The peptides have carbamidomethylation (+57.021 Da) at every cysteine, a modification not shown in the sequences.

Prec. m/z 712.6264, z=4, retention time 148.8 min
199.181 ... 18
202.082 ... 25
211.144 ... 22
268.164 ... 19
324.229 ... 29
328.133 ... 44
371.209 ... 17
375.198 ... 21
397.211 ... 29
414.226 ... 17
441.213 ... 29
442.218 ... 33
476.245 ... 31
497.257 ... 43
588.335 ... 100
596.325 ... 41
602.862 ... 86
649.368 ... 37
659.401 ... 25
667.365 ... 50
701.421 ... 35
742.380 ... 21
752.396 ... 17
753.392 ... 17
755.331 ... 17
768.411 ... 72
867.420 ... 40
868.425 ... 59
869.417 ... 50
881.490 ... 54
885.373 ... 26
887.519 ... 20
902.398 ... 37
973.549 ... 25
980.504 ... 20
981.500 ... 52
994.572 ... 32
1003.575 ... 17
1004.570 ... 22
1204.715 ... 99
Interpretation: NSTNSPPGFPGLETMLPLLLTAVHQGR
Probability: 90%
Modifications: none; Chemical formula: C126H203N35O38S; Calculated mass: 2846.4749 Da; Mass error: +0.6 ppm; Bond coverage: 11 of 26; Neutral mass: 2846.476 Da
Identified fragments: b2+ at 202.082 | internal LP at 211.144 | internal PGL at 268.164 | internal LPL at 324.229 | internal PGLE at 397.211 | y4+ at 497.257 | y5+ at 596.325 | y11++ at 602.862 | y18+++ at 649.368 | y12++ at 659.401 | y6+ at 667.365 | b8+ at 755.331 | y7+ at 768.411 | y8+ at 881.490 | b9-NH3+ at 885.373 | b9+ at 902.398 | y18++ at 973.549 | y9+ at 994.572 | y11+ at 1204.715

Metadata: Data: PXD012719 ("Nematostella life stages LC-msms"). Derived from Nematostella vectensis. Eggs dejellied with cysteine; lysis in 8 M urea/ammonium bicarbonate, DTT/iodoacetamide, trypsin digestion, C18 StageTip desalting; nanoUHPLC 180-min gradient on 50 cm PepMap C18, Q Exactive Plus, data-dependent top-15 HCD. Digested with trypsin. Ions fragmented via HCD.